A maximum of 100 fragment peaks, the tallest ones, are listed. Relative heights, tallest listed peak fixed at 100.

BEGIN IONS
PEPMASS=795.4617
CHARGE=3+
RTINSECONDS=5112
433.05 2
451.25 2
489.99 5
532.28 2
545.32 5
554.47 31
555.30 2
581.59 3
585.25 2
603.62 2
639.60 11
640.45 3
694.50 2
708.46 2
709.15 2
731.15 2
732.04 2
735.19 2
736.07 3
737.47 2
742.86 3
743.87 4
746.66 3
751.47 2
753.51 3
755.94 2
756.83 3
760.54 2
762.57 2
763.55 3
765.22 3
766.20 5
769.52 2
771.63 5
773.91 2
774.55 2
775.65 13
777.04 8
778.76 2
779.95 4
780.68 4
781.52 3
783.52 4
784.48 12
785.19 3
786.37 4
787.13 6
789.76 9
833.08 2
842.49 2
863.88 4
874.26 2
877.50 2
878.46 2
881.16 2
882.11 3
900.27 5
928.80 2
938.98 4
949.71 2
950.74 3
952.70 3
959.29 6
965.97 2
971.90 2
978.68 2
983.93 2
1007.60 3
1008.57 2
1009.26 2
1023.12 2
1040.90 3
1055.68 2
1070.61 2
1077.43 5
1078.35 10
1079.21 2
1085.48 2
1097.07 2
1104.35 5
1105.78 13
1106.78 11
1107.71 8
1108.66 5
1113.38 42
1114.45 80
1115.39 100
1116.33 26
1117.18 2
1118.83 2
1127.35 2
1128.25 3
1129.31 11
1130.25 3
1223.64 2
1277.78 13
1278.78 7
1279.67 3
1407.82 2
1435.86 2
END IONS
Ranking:
* [+304.2071]-YYK[+304.2071]VDENGK[+304.2071]ISR (very strong, 99%)
Elemental formula: C89[13C]21H177N21[15N]6O30; Precursor error: -2.0 ppm; Matched intensity: 14%; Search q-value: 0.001; From protein: Ubiquitin-ribosomal protein eS31 fusion protein (RPS27A, P62979); Position in protein: 105-116; Observed mass: 2383.363 Da; Order not fixed by the main ion series: K3-D5, N7-S11
Interpreted peaks:
y_7++	554.47
b_11++	1105.78
b_5	1277.78
b_5++	639.60
b_5 isotope	1278.78
y_11++	959.29
y_6++	489.99
y_10++	877.50

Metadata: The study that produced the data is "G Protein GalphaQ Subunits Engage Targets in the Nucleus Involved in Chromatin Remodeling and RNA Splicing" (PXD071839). Biological source: Homo sapiens. Experimental condition: strain: HEK293A; material: cells; extract: streptavidin pulldown of biotinylated proteins; multiplexed conditions: Galphaq(Q209L)-TurboID, Galphaq(wild type)-TurboID, TurboID-CaaX control. The protease used was trypsin. Data were collected with CID fragmentation on Orbitrap Fusion. Fragments were measured at unit resolution, so match them within 0.5 m/z.